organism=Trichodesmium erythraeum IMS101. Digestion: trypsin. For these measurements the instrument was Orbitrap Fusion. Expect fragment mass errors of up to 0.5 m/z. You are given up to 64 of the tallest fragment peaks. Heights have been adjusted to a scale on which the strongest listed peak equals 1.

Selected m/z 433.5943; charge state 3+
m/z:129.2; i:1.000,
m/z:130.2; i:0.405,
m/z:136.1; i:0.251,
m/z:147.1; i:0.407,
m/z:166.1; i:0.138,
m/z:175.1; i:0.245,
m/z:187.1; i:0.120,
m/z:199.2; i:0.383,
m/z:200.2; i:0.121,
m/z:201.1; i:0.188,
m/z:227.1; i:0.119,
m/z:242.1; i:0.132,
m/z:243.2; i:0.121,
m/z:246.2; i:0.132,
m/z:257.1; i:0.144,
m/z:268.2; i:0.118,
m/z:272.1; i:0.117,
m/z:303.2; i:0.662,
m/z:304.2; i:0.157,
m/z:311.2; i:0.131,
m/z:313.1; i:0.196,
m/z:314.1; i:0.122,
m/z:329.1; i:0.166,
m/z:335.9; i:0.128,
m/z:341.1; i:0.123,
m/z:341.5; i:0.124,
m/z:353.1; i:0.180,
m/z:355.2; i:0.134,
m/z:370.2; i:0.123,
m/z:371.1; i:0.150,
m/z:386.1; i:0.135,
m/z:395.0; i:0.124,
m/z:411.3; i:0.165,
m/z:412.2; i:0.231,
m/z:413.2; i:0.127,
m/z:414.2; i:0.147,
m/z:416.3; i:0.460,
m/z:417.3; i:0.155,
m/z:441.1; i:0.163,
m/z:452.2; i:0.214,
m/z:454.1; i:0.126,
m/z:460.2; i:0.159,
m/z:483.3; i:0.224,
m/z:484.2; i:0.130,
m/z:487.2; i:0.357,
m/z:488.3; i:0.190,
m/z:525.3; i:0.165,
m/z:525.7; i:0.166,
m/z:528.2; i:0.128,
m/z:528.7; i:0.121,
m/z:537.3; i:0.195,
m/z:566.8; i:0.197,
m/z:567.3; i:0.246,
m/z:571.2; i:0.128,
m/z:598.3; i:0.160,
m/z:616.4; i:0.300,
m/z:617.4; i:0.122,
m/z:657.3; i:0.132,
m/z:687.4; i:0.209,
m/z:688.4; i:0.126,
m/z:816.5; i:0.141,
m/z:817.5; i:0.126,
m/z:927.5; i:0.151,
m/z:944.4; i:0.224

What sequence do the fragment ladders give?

Precursor: m/z 433.5943; charge: 3+; neutral mass: 1297.761 Da.

For the y series, read from the C-terminus and start from water plus a proton (19.018):
y1 147.1: +128.1 = K/Q
y2 246.2: +99.1 = V
y3 303.2: +57.0 = G
y4 416.3: +113.1 = L/I
y5 487.2: +70.9 = A
y6 616.4: +129.2 = E
y7 687.4: +71.0 = A
y8 816.5: +129.1 = E
y9 944.4: +127.9 = K/Q
Subtract the last y ion from the whole peptide (MH+): 354.4 = residues left unassigned

The b series goes from the N-terminus, and its starting value is a proton (1.007):
b2 227.1: +226.1 = tentatively E + P, or L/I + L/I, order unknown
b3 355.2: +128.1 = K/Q
b4 483.3: +128.1 = K/Q

From these steps alone: (226.1 Da)(K/Q)(K/Q)EAEALGV(K/Q). L = Leu or Ile.

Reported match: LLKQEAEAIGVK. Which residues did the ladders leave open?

LL weighs 226.168, for the gap of 226.1.
Whole peptide: calculated 1297.761 Da, measured 1297.761.

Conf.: 99%
Fragment matches:
  147.1 y1+ +K
  246.2 y2+ +V
  303.2 y3+ +G
  416.3 y4+ +I
  487.2 y5+ +A
  616.4 y6+ +E
  687.4 y7+ +A
  816.5 y8+ +E
  944.4 y9+ +Q
  537.3 y10++ +K
  227.1 b2+ +LL
  355.2 b3+ +K
  483.3 b4+ +Q
  242.1 b4++
  129.2 y1-H2O+
  199.2 a2+
  417.3 y4+ M+1
  617.4 y6+ M+1